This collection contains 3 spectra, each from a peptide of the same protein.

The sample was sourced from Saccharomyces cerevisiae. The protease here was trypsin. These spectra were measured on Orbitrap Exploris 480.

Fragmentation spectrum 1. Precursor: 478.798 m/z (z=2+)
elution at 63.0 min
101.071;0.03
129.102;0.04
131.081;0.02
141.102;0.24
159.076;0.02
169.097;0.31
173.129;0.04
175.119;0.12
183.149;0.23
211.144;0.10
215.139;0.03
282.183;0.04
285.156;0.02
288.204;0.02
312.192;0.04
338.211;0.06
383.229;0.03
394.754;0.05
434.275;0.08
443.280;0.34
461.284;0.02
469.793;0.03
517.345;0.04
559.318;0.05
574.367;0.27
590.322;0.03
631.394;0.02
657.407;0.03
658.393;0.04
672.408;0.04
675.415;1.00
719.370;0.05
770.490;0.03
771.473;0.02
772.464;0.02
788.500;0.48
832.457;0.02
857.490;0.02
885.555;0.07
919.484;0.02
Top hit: APITGTIKR
Certainty: 0.98
Fragment annotation: 175.119 (y1) | 517.345 (y4) | 574.367 (y5) | 675.415 (y6) | 338.211 (y6^2+) | 788.500 (y7) | 394.754 (y7^2+) | 885.555 (y8) | 443.280 (y8^2+) | 169.097 (b2) | 282.183 (b3) | 383.229 (b4) | 657.407 (y6-H2O) | 658.393 (y6-NH3) | 770.490 (y7-H2O) | 771.473 (y7-NH3) | 434.275 (y8-H2O^2+) | 141.102 (a2) | 469.793 (parent-H2O^2+) | 131.081 (TG-CO internal) | 159.076 (TG internal) | 183.149 (PI-CO internal) | 211.144 (PI internal) | 215.139 (IT internal) | 312.192 (PIT internal)

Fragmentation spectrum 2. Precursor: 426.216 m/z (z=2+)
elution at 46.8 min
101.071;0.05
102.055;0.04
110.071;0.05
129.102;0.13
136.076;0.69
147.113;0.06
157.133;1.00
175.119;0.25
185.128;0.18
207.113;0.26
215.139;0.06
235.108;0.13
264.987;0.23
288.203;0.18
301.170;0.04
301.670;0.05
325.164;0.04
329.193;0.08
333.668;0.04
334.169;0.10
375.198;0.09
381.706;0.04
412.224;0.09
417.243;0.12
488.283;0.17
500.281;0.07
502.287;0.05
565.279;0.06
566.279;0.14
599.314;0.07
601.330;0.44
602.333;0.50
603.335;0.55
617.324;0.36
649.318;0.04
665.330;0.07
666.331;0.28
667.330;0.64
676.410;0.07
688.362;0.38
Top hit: YAELAER
Certainty: 0.99
Fragment annotation: 175.119 (y1) | 375.198 (y3) | 488.283 (y4) | 617.324 (y5) | 688.362 (y6) | 235.108 (b2) | 599.314 (y5-H2O) | 207.113 (a2) | 102.055 (immonium E) | 136.076 (immonium Y)

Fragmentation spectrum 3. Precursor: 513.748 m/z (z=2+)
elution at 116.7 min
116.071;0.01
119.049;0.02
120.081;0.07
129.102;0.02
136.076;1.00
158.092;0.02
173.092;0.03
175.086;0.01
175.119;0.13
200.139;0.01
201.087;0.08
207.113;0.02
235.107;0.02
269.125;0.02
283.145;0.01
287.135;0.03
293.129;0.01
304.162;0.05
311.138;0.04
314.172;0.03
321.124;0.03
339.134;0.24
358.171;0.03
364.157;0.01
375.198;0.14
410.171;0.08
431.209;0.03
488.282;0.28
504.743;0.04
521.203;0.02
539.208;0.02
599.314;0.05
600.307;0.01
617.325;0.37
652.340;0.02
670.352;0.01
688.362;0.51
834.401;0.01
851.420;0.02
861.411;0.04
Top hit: [Formyl]-FYAELAER
Certainty: 0.85
Close rivals: something else (0.15)
Fragment annotation: 175.119 (y1) | 304.162 (y2) | 375.198 (y3) | 488.282 (y4) | 617.325 (y5) | 688.362 (y6) | 851.420 (y7) | 339.134 (b2) | 410.171 (b3) | 539.208 (b4) | 158.092 (y1-NH3) | 287.135 (y2-NH3) | 358.171 (y3-NH3) | 599.314 (y5-H2O) | 670.352 (y6-H2O) | 834.401 (y7-NH3) | 321.124 (b2-H2O) | 521.203 (b4-H2O) | 311.138 (a2) | 504.743 (parent-H2O^2+) | 173.092 (AE-CO internal) | 201.087 (AE internal) | 207.113 (YA-CO internal) | 235.107 (YA internal) | 314.172 (AEL internal) | 120.081 (immonium F) | 136.076 (immonium Y)

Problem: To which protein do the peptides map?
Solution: Cytochrome c oxidase subunit 9, mitochondrial (COX9, P07255).

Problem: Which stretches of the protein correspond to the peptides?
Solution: APITGTIKR (4-12), FYAELAER (47-54), YAELAER (48-54).

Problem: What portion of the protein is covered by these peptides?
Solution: 17 of 59 residues, which is 29%.